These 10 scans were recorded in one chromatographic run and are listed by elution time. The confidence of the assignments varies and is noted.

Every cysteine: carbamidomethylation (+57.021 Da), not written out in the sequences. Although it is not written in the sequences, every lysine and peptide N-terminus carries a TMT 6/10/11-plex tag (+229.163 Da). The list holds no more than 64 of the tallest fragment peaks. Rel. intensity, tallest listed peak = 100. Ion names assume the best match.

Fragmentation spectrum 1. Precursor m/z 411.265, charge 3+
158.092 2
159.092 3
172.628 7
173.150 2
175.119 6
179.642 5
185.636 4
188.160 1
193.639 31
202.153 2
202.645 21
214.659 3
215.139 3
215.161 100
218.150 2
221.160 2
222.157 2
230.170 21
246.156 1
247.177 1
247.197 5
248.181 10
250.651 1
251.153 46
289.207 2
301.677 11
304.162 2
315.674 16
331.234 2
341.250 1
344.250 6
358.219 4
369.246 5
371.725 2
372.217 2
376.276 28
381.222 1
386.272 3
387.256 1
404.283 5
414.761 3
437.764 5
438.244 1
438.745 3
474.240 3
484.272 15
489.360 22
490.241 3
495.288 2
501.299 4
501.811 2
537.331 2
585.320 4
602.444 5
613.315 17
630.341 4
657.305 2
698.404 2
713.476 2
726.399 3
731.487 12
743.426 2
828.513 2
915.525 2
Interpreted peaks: y1 (376.276) | y2 (489.360) | y3 (602.444) | b4 (630.341) | b5 (743.426) | b4-NH3 (613.315) | b5-NH3 (726.399) | tag ion (230.170)
Top candidate: AQNSLIK
ID confidence: uncertain, 40%

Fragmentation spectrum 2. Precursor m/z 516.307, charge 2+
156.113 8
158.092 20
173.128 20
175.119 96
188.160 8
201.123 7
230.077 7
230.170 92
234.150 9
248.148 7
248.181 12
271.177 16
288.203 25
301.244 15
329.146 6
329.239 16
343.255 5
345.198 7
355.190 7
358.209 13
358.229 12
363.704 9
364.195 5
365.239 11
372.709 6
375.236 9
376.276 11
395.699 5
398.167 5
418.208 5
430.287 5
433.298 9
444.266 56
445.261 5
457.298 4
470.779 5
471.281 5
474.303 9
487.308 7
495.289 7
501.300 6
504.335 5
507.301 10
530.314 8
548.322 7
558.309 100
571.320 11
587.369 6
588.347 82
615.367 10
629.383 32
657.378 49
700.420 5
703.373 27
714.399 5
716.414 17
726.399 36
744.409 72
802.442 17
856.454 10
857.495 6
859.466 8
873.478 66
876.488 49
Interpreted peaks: y1 (175.119) | y2 (288.203) | y3 (375.236) | y4 (474.303) | y5 (588.347) | y6 (703.373) | b1 (329.239) | b2 (444.266) | b3 (558.309) | b4 (657.378) | b5 (744.409) | b6 (857.495) | y1-NH3 (158.092) | y2-NH3 (271.177) | y3-NH3 (358.209) | y5-NH3 (571.320) | b5-H2O (726.399) | a1 (301.244) | a3 (530.314) | a4 (629.383) | a5 (716.414) | p-H2O++ (507.301) | int. SI-CO (173.128) | int. SI (201.123) | int. DN (230.077) | int. DNV (329.146) | tag ion (230.170)
Top candidate: VDNVSIR
ID confidence: probable, 95%
Monoisotopic mass: 1030.5974 Da | Explained intensity: 70%

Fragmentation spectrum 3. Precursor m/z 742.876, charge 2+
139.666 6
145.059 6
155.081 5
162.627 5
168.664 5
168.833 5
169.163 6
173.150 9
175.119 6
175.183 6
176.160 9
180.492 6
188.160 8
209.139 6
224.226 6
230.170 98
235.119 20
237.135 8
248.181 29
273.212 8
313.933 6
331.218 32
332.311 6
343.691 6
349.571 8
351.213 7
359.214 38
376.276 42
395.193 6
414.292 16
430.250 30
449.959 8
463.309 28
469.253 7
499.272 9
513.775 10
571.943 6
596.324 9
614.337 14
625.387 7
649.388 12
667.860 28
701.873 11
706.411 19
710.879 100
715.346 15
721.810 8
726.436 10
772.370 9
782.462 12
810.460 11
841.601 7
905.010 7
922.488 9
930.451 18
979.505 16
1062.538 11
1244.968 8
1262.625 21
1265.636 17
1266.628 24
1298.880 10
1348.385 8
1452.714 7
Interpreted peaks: y1 (376.276) | y2 (463.309) | y3 (649.388) | y4 (706.411) | y6 (922.488) | y7 (979.505) | b1 (359.214) | y8-CH4SO (1062.538) | b3-CH4SO (499.272) | b5-CH4SO (715.346) | b6-CH4SO (772.370) | a1 (331.218) | p-CH4SO++ (710.879) | tag ion (230.170)
Top candidate: EM(ox)GSEGWSK
ID confidence: probable, 95%
Monoisotopic mass: 1483.7383 Da | Explained intensity: 46%

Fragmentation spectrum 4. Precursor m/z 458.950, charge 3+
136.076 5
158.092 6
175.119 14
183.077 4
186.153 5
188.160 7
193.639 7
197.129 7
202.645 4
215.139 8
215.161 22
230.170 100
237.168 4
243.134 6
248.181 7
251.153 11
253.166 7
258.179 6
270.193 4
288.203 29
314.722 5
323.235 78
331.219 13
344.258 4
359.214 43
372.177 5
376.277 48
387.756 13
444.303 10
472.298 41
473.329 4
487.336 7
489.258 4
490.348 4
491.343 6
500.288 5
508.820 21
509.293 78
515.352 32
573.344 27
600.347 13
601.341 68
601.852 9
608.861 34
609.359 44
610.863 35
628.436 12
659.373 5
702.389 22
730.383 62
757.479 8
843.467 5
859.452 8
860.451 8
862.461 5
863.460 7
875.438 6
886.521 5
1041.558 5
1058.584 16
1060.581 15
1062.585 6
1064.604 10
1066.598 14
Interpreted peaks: y1 (376.277) | y3++ (323.235) | y4++ (387.756) | y6++ (508.820) | b1 (359.214) | b2 (472.298) | b3 (601.341) | b4 (730.383) | b5 (843.467) | b6++ (500.288) | y2-NH3 (515.352) | y2-NH3++ (258.179) | y3-NH3 (628.436) | y3-NH3++ (314.722) | y4-NH3 (757.479) | y5-NH3 (886.521) | a1 (331.219) | a2 (444.303) | a3 (573.344) | a4 (702.389) | int. LE-CO (215.139) | int. LE (243.134) | int. LR (270.193) | int. LEE (372.177) | tag ion (230.170)
Top candidate: ELEELRK
ID confidence: uncertain, 50%
Other candidates: ELEEIRK (outside chance, 35%)
I/L variants: identical fragment masses.

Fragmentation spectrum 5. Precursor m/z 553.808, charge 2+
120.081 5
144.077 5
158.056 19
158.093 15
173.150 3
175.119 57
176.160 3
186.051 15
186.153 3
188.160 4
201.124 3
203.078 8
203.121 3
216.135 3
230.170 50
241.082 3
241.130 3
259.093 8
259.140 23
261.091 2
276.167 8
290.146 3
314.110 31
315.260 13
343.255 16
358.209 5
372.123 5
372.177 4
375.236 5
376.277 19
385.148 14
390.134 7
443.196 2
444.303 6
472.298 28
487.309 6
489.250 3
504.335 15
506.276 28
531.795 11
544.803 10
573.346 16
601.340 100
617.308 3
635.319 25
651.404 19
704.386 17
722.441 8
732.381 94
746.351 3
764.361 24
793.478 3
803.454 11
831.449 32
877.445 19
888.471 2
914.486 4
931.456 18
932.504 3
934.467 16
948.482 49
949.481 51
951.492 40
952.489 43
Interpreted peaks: y1 (175.119) | y2 (276.167) | y3 (375.236) | y4 (506.276) | y5 (635.319) | y6 (764.361) | b1 (343.255) | b2 (472.298) | b3 (601.340) | b4 (732.381) | b5 (831.449) | b6 (932.504) | y1-NH3 (158.093) | y2-NH3 (259.140) | y3-NH3 (358.209) | y4-NH3 (489.250) | y5-H2O (617.308) | y6-H2O (746.351) | b6-H2O (914.486) | a1 (315.260) | a2 (444.303) | a3 (573.346) | a4 (704.386) | a5 (803.454) | p-H2O++ (544.803) | int. VT (201.124) | int. EE-H2O (241.082) | int. EE (259.093) | int. EM (261.091) | int. EEM-H2O (372.123) | int. EEM (390.134) | tag ion (230.170)
Top candidate: LEEMVTR
ID confidence: probable, 90%
Monoisotopic mass: 1105.6004 Da | Explained intensity: 58%

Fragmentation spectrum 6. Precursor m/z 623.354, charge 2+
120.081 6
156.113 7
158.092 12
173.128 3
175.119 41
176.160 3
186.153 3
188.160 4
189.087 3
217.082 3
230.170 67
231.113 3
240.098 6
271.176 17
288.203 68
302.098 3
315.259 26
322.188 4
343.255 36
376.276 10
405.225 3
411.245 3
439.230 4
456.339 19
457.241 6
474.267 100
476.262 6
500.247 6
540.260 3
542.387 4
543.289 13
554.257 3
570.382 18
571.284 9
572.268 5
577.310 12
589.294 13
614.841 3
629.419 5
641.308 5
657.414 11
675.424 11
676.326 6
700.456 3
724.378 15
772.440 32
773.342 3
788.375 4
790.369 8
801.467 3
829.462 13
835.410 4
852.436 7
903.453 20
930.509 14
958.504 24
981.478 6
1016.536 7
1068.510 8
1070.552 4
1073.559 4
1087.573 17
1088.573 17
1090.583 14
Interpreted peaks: y1 (175.119) | y2 (288.203) | y4 (474.267) | y5 (589.294) | y8 (903.453) | b1 (343.255) | b4 (657.414) | b5 (772.440) | b6 (829.462) | b7 (958.504) | y1-NH3 (158.092) | y2-NH3 (271.176) | y4-NH3 (457.241) | y5-H2O (571.284) | y5-NH3 (572.268) | a1 (315.259) | a4 (629.419) | a6 (801.467) | a7 (930.509) | p-NH3++ (614.841) | int. DGE (302.098) | tag ion (230.170)
Top candidate: ISQVDGELR
ID confidence: uncertain, 55%
Other candidates: ISQVGDELR (outside chance, 5%)
The order of two neighbouring residues is in doubt.

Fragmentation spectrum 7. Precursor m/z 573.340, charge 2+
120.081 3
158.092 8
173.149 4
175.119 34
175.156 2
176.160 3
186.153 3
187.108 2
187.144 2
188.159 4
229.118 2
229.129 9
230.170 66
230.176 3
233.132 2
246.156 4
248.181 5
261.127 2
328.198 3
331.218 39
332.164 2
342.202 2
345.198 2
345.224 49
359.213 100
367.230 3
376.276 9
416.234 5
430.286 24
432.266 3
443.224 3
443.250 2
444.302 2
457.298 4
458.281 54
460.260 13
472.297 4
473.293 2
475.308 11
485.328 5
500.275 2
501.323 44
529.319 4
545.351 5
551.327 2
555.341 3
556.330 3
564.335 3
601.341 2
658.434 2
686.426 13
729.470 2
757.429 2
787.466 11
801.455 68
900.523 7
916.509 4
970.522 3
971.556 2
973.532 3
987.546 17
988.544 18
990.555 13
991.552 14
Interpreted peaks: y1 (175.119) | y2 (246.156) | y3 (345.224) | y7 (787.466) | b1 (359.213) | b2 (460.260) | b4 (686.426) | b5 (801.455) | b6 (900.523) | b7 (971.556) | y1-NH3 (158.092) | y2-NH3 (229.129) | y3-NH3 (328.198) | y4-NH3 (443.224) | a1 (331.218) | a2 (432.266) | a3 (545.351) | a4 (658.434) | p-H2O++ (564.335) | int. ID (229.118) | int. LID (342.202) | int. TLID (443.250) | tag ion (230.170)
Top candidate: ETLIDVAR
ID confidence: favoured, 75%

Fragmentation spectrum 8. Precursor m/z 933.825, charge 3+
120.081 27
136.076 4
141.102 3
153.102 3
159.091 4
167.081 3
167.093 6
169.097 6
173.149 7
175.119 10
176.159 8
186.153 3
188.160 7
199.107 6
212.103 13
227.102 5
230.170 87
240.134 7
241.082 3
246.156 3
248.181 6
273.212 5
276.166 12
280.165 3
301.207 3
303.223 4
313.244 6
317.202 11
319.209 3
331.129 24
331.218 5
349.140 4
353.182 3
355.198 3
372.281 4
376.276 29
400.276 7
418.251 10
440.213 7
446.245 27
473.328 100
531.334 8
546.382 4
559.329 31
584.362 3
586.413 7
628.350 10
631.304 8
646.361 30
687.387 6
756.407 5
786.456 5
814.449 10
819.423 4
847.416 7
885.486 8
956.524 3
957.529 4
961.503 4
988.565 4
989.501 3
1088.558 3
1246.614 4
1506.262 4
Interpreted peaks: y1 (175.119) | y2 (276.166) | y5 (631.304) | y6 (988.565) | b1 (317.202) | b2 (446.245) | b3 (559.329) | b4 (646.361) | b6 (814.449) | b7 (885.486) | b8 (956.524) | b4-H2O (628.350) | a2 (418.251) | a3 (531.334) | a6 (786.456) | int. PAA (240.134) | int. PNLD (440.213) | int. EKP (584.362) | imm W (159.091) | tag ion (230.170) | b8 isotope (957.529)
Top candidate: SELSPAAAPNLDWTEKPEETR
ID confidence: secure, 99%
Monoisotopic mass: 2798.4492 Da | Explained intensity: 45%

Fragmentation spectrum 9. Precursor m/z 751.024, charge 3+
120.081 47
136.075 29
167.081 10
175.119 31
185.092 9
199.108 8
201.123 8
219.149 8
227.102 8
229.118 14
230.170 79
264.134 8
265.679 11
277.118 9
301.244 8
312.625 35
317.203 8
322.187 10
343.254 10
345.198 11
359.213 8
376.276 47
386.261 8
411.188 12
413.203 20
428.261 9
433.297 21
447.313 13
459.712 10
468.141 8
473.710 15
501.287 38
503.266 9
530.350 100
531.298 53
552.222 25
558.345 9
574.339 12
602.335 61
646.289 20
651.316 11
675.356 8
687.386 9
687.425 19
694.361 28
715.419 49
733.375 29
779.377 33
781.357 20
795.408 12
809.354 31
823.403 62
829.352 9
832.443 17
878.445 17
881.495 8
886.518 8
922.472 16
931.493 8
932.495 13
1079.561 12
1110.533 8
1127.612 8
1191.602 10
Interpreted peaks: y1 (175.119) | y6 (829.352) | b1 (359.213) | b3 (651.316) | b4 (779.377) | b5 (878.445) | imm Y (136.075) | tag ion (230.170)
Top candidate: EYEQVLACSLEYCTTR
ID confidence: uncertain, 45%

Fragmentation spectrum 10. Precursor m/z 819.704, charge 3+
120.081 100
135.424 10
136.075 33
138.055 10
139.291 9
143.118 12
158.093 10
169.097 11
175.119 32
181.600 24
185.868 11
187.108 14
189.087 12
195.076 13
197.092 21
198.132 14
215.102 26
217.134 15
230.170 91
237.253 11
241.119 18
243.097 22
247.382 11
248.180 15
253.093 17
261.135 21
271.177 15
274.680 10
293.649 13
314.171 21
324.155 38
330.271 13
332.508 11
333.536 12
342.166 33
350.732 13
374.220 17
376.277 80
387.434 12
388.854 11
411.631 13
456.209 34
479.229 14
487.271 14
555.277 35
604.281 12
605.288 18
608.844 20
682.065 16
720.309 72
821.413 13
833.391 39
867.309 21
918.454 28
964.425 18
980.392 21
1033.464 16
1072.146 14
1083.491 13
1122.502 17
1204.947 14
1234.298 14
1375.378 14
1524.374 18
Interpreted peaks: y1 (175.119) | y6 (867.309) | y7 (980.392) | b4 (720.309) | b5 (833.391) | b6 (964.425) | b8 (1122.502) | y1-NH3 (158.093) | tag ion (230.170)
Top candidate: MDEDIMSALEILCENECR
ID confidence: probable, 90%
Monoisotopic mass: 2456.0895 Da | Explained intensity: 23%

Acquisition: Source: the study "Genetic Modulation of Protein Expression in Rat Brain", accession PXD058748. The sample analysed here came from Rattus norvegicus. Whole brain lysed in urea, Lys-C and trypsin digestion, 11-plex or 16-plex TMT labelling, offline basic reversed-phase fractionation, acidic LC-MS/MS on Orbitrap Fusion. The sample: material: whole brain. Peptides were produced with trypsin as the protease. Precursors were fragmented using HCD; instrument: Orbitrap Fusion.